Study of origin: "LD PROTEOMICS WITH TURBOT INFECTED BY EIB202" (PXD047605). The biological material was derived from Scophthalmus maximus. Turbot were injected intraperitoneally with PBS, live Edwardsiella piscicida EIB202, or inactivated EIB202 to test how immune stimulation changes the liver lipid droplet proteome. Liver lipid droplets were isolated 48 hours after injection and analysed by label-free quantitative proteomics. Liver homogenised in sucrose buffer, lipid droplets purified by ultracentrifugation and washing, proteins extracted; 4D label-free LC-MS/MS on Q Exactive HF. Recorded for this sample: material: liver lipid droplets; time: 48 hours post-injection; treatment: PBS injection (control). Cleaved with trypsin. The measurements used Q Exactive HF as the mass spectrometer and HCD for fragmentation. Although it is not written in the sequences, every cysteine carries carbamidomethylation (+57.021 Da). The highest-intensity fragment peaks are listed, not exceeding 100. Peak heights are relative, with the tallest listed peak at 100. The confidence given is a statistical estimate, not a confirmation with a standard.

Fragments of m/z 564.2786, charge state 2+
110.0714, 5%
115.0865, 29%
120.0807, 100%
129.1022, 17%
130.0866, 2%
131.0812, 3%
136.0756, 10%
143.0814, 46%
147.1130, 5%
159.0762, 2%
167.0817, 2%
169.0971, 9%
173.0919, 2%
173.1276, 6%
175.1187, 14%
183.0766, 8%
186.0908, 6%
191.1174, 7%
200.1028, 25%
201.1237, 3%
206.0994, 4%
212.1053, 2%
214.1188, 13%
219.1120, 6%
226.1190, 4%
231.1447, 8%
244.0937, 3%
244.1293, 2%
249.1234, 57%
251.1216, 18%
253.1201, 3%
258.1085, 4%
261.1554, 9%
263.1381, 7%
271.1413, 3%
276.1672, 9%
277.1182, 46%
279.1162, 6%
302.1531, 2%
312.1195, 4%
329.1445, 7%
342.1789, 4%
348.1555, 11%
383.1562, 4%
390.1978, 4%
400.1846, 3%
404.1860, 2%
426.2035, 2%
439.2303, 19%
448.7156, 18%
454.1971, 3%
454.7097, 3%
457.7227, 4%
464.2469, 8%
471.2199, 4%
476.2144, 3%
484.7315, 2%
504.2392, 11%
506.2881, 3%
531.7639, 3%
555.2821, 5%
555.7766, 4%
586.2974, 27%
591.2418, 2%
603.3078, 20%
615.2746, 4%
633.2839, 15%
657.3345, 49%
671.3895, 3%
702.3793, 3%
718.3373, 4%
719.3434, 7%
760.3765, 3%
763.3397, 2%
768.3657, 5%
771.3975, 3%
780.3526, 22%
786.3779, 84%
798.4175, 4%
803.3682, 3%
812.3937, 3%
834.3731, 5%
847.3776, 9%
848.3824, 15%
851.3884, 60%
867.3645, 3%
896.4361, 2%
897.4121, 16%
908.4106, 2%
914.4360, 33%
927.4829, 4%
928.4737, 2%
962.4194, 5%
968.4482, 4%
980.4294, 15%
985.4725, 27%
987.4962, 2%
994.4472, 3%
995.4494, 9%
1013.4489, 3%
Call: AAAQEAFYTR 99%
Modifications: none
Molecular formula: C50H74N14O16
Theoretical neutral mass: 1126.5407 Da
Mass error: +1.7 ppm
Share of listed intensity explained: 52%
Backbone bonds with an ion: 8 of 9
Order taken from the database: none
Assigned peaks:
| m/z | ion |
|---|---|
| 115.09 | a2 |
| 120.08 | imm F |
| 136.08 | imm Y |
| 143.08 | b2 |
| 175.12 | y1 |
| 191.12 | internal AF-CO |
| 200.10 | internal AQ |
| 214.12 | b3 |
| 219.11 | internal AF |
| 258.11 | internal QE |
| 271.14 | internal AAQ |
| 276.17 | y2 |
| 329.14 | internal AQE |
| 342.18 | b4 |
| 400.18 | internal AAQE |
| 439.23 | y3 |
| 448.72 | y7-H2O^2 |
| 454.20 | b5-NH3 |
| 457.72 | y7^2 |
| 471.22 | b5 |
| 476.21 | internal QEAF |
| 484.73 | y8-NH3^2 |
| 586.30 | y4 |
| 657.33 | y5 |
| 768.37 | y6-H2O |
| 786.38 | y6 |
| 834.37 | b8-H2O |
| 897.41 | y7-NH3 |
| 914.44 | y7 |
| 968.45 | y8-NH3 |
| 985.47 | y8 |
Probable co-eluting peptide: FEAFENENK/2 at m/z 564.25, with y1 147.11, y2 261.16, b2 277.12, b3 348.16, y3 390.20, y4 504.24, y5 633.28, y6 780.35, y7 851.39, y8 980.43